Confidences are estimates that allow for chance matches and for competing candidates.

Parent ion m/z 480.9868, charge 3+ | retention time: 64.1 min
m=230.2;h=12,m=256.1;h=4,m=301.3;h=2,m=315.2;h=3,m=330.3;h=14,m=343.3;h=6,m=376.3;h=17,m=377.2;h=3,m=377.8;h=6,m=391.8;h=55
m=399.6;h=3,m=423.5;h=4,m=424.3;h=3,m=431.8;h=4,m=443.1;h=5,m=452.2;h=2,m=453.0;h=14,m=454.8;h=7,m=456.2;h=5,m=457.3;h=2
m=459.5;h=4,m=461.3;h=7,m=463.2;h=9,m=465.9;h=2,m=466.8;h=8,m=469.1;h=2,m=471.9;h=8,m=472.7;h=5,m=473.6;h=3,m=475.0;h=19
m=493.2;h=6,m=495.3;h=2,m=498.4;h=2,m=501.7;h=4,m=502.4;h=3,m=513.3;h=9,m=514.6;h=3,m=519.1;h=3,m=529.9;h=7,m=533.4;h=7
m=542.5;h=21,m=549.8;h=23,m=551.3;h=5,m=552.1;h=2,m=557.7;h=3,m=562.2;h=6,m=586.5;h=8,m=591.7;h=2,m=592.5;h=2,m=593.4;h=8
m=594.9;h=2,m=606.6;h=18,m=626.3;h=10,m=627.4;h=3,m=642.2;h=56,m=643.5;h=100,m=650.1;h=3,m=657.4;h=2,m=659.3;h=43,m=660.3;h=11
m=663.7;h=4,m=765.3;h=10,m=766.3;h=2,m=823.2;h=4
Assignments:
| m/z | ion |
|---|---|
| 376.3 | y1 |
| 562.2 | y2 |
| 659.3 | y3 |
| 330.3 | y3++ |
| 549.8 | y7++ |
| 343.3 | b1 |
| 513.3 | b3 |
| 626.3 | b4 |
| 391.8 | b5++ |
| 315.2 | a1 |
| 475.0 | precursor-H2O+++ |
| 377.2 | y1 iso1 |
| 627.4 | b4 iso1 |
| 660.3 | y3 iso1 |
Proposed sequence: (+229.16)-ILGLRPWK(+229.16)
Estimated confidence: 99%
Elemental formula: C64[13C]8H119N15[15N]2O13
Theoretical neutral mass: 1439.9382 Da
Intensity explained: 35%
Backbone bonds with an ion: 6 of 7
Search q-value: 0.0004
Protein match: Necdin (Ndn, P25233)
Position in protein: 220-227
Observed mass: 1439.939 Da

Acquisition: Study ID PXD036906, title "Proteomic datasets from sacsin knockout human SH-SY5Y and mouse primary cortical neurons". Biological source: Mus musculus. enzyme=trypsin. Which fragmentation method? CID. MS2 resolution: low (0.5 m/z tolerance).